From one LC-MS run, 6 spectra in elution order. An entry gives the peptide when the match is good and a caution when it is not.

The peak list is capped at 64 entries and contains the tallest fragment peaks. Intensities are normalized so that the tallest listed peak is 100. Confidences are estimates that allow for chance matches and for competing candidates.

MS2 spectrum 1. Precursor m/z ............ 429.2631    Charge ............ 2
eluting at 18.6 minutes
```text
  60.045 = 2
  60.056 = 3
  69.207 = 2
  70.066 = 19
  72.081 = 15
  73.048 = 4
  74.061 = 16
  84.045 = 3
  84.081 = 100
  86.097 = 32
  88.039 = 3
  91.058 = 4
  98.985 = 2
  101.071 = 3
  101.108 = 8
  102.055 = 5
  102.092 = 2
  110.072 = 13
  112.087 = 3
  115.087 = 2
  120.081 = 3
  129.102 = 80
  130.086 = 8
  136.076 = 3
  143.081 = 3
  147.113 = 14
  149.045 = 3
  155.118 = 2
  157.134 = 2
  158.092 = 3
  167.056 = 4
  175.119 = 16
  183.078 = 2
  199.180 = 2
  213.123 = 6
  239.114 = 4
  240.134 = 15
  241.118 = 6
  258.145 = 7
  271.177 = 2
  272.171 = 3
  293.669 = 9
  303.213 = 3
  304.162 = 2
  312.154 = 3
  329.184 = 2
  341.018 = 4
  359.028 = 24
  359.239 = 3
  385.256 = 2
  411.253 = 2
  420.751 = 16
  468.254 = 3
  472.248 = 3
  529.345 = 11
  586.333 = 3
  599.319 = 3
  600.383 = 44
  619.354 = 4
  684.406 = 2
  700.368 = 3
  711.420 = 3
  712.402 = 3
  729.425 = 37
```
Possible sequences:
- KEAVAALR	0.90
Protein match: Large ribosomal subunit protein uL10 (rplJ, A0A3G8M165) | Observed mass: 856.512 Da
Fragment annotation: 84.08 (imm. K-NH3), 600.38 (y6), 729.43 (y7), 86.10 (imm. L/I), 175.12 (y1), 420.75 (precursor-NH3(2+)), 72.08 (imm. V), 240.13 (b2-H2O), 529.35 (y5), 101.11 (a1), 258.15 (b2), 241.12 (b2-NH3), 102.06 (imm. E), 712.40 (y7-NH3), 84.05 (imm. E-H2O), 158.09 (y1-NH3), 112.09 (imm. R-NH3), 312.15 (b3-NH3), 711.42 (y7-H2O), 359.24 (y3), 329.18 (b3), 271.18 (y2-NH3)

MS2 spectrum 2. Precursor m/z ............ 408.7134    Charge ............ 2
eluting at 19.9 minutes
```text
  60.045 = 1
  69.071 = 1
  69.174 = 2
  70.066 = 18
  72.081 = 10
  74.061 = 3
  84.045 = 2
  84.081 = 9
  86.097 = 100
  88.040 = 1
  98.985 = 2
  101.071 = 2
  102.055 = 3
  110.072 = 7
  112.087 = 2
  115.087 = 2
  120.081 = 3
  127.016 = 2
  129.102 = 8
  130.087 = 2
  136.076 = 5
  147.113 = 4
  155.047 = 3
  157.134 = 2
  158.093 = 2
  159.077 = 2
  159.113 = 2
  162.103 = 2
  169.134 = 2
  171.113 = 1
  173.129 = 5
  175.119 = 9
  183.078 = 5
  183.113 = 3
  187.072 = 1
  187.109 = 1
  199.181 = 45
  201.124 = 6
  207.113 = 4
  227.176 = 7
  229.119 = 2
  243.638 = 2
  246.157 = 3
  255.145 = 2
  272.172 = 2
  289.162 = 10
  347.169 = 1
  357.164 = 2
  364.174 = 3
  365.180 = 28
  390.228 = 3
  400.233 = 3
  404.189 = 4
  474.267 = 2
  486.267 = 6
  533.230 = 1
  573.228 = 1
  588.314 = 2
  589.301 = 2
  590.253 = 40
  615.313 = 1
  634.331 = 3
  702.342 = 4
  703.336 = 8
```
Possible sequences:
- LIGEDGGR	0.95
Protein match: Cytochrome c domain-containing protein (LMG27198_18900, A0A9W6GTZ5) | Observed mass: 815.412 Da
Fragment annotation: 86.10 (imm. L/I), 199.18 (a2), 590.25 (y6), 289.16 (y3), 175.12 (y1), 703.34 (y7), 227.18 (b2), 404.19 (y4), 102.06 (imm. E), 112.09 (imm. R-NH3), 84.05 (imm. E-H2O), 158.09 (y1-NH3), 159.08 (internal-GE-CO), 533.23 (y5), 573.23 (y6-NH3), 187.07 (internal-GE), 171.11 (internal-IG), 88.04 (imm. D)

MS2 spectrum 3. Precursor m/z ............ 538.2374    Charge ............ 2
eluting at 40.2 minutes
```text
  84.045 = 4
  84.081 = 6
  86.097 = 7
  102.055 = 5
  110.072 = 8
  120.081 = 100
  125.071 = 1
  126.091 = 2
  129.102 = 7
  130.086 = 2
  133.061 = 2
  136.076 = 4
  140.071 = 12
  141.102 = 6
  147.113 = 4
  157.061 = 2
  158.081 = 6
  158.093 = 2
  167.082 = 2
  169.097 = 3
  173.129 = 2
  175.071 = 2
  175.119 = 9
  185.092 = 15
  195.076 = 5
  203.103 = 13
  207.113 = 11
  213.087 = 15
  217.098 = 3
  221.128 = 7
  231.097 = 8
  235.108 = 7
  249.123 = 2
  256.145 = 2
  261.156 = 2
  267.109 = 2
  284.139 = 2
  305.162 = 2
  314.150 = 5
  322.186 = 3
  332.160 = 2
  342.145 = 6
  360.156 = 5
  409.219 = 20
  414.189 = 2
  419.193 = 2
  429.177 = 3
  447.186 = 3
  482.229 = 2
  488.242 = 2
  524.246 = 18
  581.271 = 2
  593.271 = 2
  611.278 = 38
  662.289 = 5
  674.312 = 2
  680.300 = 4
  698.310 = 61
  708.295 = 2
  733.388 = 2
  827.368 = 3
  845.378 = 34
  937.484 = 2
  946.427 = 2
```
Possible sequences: no peptide assigned
Observed mass: 1074.460 Da

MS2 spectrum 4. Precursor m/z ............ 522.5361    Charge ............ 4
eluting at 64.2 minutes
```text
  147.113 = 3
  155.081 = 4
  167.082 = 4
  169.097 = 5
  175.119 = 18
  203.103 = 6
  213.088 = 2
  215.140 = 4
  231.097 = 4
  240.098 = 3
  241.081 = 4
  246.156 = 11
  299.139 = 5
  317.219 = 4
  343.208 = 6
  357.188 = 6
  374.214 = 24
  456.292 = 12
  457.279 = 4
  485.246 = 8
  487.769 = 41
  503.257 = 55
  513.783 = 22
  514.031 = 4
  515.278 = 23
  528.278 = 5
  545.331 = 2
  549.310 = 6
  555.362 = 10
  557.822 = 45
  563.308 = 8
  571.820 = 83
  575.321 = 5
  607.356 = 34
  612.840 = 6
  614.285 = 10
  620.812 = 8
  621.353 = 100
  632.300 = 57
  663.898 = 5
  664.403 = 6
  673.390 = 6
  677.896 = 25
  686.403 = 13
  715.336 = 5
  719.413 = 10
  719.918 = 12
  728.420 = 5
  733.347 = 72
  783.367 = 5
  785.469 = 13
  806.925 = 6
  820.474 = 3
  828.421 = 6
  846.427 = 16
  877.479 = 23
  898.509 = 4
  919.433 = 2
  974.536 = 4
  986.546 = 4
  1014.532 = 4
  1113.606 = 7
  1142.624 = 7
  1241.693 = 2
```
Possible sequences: not identified
Observed mass: 2086.115 Da
Several fragments fit a peptide of similar m/z: QMVMVLAPR (2+), giving 175.12 (y1), 343.21 (y3), 456.29 (y4), 555.36 (y5), 686.40 (y6), 785.47 (y7)

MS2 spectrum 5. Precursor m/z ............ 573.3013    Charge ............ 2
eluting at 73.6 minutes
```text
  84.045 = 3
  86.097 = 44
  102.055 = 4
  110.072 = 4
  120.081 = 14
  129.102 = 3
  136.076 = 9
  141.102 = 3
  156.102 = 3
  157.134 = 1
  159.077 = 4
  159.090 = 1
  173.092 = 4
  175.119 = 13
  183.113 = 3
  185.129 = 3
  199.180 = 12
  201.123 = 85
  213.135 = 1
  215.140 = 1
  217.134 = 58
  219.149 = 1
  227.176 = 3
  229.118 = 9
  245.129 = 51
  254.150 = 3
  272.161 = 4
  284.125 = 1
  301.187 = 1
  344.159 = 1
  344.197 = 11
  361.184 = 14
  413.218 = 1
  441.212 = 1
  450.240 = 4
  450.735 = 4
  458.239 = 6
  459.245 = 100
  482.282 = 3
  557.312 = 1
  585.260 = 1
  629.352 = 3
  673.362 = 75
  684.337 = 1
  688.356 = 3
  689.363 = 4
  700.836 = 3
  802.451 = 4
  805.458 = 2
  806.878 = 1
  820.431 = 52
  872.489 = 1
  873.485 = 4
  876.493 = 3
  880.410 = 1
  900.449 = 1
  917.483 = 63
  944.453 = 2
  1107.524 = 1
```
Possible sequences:
- DIPFVNVGER	0.80
- another sequence or form	0.20
Observed mass: 1144.588 Da
Fragment annotation: 459.25 (y8(2+)), 201.12 (a2), 673.36 (y6), 917.48 (y8), 217.13 (internal-PF-CO), 820.43 (y7), 245.13 (internal-PF), 86.10 (imm. L/I), 361.18 (y3), 120.08 (imm. F), 175.12 (y1), 344.20 (internal-PFV), 229.12 (b2), 458.24 (internal-PFVN), 102.06 (imm. E), 450.74 (y8-NH3(2+)), 450.24 (y8-H2O(2+)), 84.05 (imm. E-H2O), 557.31 (internal-PFVNV), 344.16 (y3-NH3), 900.45 (y8-NH3)
Probable co-eluting peptide: LIEATFPDHGVYGEEFGHLR (4+), giving 227.18 (b2), 482.28 (y4), 629.35 (y5), 944.45 (y8), 1107.52 (y9)

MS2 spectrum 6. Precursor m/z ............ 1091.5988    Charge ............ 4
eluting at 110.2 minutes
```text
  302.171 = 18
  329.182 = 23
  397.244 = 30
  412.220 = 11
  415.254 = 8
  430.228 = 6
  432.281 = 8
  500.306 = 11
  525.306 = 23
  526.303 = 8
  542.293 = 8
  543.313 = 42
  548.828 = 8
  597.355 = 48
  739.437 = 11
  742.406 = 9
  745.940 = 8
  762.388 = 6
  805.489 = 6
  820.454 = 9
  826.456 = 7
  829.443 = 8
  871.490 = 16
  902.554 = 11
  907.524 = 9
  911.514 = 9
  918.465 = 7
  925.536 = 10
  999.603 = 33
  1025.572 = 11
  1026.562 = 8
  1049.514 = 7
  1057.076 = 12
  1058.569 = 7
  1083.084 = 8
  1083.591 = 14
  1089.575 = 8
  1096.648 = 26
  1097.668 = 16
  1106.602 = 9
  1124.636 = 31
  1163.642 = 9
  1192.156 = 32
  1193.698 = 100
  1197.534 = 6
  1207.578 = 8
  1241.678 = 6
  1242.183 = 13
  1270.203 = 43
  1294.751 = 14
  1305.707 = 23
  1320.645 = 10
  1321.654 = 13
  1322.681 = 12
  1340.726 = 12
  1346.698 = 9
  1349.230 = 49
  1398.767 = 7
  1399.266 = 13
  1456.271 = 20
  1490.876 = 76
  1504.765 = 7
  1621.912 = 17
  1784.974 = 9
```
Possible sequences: unassigned
Observed mass: 4362.366 Da

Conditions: The analysed material came from Methylocystis hydrogenophila. The study tests whether the type IIa methanotroph Methylocystis sp. strain SC2 can use hydrogen together with methane to raise biomass and protein yield. Cultures were grown at different CH4/O2 ratios with or without added H2, and their proteomes were compared by label-free proteomics. The proteins were cleaved with trypsin. Instrument: Q Exactive.